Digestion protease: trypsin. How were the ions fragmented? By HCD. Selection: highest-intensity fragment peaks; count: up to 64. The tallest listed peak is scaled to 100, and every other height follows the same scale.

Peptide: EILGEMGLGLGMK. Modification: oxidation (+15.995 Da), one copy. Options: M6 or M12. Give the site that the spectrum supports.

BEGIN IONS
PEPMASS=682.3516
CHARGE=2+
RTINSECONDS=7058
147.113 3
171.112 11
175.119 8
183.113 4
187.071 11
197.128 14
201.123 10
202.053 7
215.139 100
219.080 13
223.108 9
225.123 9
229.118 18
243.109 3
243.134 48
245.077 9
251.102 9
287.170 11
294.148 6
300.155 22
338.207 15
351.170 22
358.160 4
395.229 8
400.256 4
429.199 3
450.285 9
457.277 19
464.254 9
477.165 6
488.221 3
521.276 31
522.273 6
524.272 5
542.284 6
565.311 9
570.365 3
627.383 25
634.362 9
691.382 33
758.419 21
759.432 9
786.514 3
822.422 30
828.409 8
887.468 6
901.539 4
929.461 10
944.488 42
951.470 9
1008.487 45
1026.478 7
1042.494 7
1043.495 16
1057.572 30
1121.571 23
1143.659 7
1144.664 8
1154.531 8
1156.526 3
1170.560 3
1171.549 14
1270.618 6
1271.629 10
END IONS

A fit to y3+ at 351.170, y5+ at 521.276 and y7+ at 691.382 is obtained with M12 and not with M6. The modified site is M12, giving EILGEMGLGLGM(ox)K.

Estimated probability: 0.99
Ion assignments:
y1+	147.113
int. LG	171.112
int. GE	187.071
a2+	215.139
b2-H2O+	225.123
b2+	243.134
y3-CH4SO+	287.170
y2+	294.148
int. LGE	300.155
b3-H2O+	338.207
y3+	351.170
b4-H2O+	395.229
y4-CH4SO+	400.256
y5-CH4SO+	457.277
y4+	464.254
y5+	521.276
b5-H2O+	524.272
b5+	542.284
y6-CH4SO+	570.365
y7-CH4SO+	627.383
y6+	634.362
y7+	691.382
y8-CH4SO+	758.419
y8+	822.422
y9-CH4SO+	887.468
y10-CH4SO+	944.488
y9+	951.470
y10+	1008.487
y11-CH4SO+	1057.572
y11+	1121.571